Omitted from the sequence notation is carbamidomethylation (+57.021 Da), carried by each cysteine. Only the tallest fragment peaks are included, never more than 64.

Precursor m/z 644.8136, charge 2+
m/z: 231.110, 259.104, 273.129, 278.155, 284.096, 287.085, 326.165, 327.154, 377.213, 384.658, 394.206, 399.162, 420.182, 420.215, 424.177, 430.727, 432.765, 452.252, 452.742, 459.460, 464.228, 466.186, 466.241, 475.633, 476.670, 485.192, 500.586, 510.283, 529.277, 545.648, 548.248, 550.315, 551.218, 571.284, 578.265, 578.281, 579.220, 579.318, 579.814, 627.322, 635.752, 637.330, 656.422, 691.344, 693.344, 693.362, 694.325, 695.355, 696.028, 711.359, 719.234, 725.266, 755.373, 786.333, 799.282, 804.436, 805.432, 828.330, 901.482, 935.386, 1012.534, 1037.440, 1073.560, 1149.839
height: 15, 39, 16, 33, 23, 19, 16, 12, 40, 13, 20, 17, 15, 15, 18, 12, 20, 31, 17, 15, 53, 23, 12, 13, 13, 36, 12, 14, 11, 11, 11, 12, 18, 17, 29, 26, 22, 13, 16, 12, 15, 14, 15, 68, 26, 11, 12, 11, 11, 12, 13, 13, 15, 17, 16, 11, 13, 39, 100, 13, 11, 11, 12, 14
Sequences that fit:
1. (pyro)-EFEPLLNWMK | leaning, 75%
2. something unlisted | doubtful, 25%
Assigned peaks: y7 (901.482), y5 (691.344), y3 (464.228), b2 (259.104), b4 (485.192), y2 (278.155), y4 (578.281), y6-NH3²⁺ (394.206), a2 (231.110), b6 (711.359), y6 (804.436), y8-H2O (1012.534), b6-H2O (693.362)

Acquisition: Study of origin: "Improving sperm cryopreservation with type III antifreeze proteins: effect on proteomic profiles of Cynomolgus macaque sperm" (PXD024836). For digestion, trypsin was used. These spectra were measured on timsTOF Pro.